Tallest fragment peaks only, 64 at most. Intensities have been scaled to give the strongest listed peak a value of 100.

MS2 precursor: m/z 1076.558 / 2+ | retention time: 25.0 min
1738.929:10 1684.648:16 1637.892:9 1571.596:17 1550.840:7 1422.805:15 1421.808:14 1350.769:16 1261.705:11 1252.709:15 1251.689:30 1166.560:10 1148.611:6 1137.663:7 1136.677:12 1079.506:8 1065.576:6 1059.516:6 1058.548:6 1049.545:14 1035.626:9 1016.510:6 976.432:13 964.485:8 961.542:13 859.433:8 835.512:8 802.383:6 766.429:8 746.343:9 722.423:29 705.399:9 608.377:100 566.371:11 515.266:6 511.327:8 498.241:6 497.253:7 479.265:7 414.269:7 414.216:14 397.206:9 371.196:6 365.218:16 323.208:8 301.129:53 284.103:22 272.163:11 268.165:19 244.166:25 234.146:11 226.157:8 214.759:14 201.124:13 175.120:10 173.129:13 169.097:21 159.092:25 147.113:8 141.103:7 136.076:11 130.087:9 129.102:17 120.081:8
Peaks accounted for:
- 147.113: y(1)
- 244.166: y(2)
- 414.269: y(4)
- 511.327: y(5)
- 608.377: y(6)
- 722.423: y(7)
- 835.512: y(8)
- 1035.626: y(10)
- 1136.677: y(11)
- 1251.689: y(12)
- 1350.769: y(13)
- 1421.808: y(14)
- 1550.840: y(15)
- 1637.892: y(16)
- 1738.929: y(17)
- 301.129: b(2)
- 414.216: b(3)
- 515.266: b(4)
- 802.383: b(7)
- 129.102: y(1)-H2O
- 130.087: y(1)-NH3
- 226.157: y(2)-H2O
- 705.399: y(7)-NH3
- 284.103: b(2)-NH3
- 497.253: b(4)-H2O
- 498.241: b(4)-NH3
- 173.129: internal-SL-CO
- 201.124: internal-SL
- 268.165: internal-PGL
- 365.218: internal-PPGL
- 159.092: Imm-W
- 1422.805: y(14) M+1
Sequence: WNITSEAVDTSLINPPGLPK (90%)
Modifications: none
Formula: C97H154N24O31
Calculated monoisotopic mass: 2151.1212 Da
Share of listed intensity explained: 63%
Bond coverage: 16 of 19
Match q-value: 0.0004
Neutral mass: 2151.101 Da
Order not fixed by the main ion series: W1-N2, S11-L12, G17-L18

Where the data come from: Digestion enzyme: trypsin. Fragment spectra were generated by HCD and measured on Q Exactive HF.